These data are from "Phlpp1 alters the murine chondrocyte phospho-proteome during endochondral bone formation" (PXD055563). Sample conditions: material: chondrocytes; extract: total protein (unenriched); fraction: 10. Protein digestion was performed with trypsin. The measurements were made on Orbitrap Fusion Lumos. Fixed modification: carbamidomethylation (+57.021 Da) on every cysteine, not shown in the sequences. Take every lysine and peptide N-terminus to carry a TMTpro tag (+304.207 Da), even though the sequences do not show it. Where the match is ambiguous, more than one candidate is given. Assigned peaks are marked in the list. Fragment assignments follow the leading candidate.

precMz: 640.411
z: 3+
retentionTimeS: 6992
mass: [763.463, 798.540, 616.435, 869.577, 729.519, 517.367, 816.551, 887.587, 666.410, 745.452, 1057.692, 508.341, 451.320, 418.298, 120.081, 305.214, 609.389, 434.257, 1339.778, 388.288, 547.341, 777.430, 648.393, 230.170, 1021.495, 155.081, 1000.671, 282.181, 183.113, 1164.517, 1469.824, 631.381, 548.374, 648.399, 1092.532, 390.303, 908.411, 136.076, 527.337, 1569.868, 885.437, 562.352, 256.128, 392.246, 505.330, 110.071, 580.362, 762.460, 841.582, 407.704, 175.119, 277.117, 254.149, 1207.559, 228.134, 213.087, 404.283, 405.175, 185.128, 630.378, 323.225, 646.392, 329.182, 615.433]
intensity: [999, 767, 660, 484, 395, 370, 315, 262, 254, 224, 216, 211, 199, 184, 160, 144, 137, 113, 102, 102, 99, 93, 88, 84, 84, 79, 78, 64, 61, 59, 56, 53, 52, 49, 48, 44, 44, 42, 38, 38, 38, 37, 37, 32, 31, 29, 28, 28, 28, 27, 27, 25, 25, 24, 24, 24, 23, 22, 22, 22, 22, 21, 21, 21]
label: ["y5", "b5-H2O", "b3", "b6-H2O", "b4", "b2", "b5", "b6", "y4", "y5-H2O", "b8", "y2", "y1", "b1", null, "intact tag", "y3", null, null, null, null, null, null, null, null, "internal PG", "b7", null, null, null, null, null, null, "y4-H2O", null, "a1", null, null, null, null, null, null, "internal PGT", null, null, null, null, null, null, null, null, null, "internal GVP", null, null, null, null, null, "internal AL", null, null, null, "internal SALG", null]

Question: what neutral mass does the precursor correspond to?
Computed: 1918.211 Da. Method: (m/z − 1.00728) × 3.

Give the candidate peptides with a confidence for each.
{"LVVLSALGVPGTGK": "99%"}

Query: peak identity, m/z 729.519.
Ion b4 is the peak at m/z 729.519: the first 4 residues (LVVL), charge 1+.

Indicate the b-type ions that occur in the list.
b1, b2, b3, b4, b5, b6, b7 and b8.

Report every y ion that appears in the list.
y1, y2, y3, y4 and y5.

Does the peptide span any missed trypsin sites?
No site was missed.